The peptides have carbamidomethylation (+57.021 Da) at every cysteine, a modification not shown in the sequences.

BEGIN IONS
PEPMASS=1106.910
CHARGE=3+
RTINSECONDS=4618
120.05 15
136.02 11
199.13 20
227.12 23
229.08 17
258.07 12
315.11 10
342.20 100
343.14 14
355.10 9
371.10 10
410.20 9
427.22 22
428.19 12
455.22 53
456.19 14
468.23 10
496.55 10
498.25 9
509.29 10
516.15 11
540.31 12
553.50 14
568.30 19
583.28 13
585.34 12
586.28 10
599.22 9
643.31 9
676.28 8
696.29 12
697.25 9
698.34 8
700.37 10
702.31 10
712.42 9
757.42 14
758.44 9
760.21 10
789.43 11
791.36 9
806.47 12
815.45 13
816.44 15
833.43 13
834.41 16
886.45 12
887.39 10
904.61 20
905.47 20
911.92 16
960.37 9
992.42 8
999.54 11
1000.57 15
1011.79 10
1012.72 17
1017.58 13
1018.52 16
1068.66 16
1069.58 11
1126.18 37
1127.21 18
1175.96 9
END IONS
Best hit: LLDLLQEGSVDLSQVNYLVLDEADRMLEK (high, 90%)
PTMs: none
Theoretical neutral mass: 3317.7065 Da
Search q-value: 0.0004
From protein: ATP-dependent RNA helicase DBP3 (DBP3, P20447)
Residues: 242-270
Organism: Saccharomyces cerevisiae
Observed mass: 3317.708 Da
Matched peaks: imm. Y 136.02 | a(2) 199.13 | b(2) 227.12 | y(2)-H2O 258.07 | b(3) 342.20 | a(4) 427.22 | b(4) 455.22 | b(4) isotope 456.19 | a(5) 540.31 | b(5) 568.30 | y(5) 676.28 | b(6) 696.29 | y(6) 791.36 | y(15)^2+ 904.61 | y(18)^2+ or b(10) 1068.66 | y(19)^2+ 1126.18

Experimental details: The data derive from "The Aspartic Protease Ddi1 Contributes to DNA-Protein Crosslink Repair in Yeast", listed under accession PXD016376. Organism of origin: Saccharomyces cerevisiae. Chromatin pellets in 8 M urea, reduced/alkylated, Benzonase plus LysC then trypsin digestion, C18 desalting; 50 cm C18 nano-LC (nLC1000) on Orbitrap Fusion, HCD/EThcD fragmentation, ion-trap MS/MS, SILAC quantification. Sample details: material: chromatin fraction. Digestion was done with trypsin. Instrument: Orbitrap Fusion (fragmentation by HCD). The fragment scans are low resolution (about ±0.5 m/z).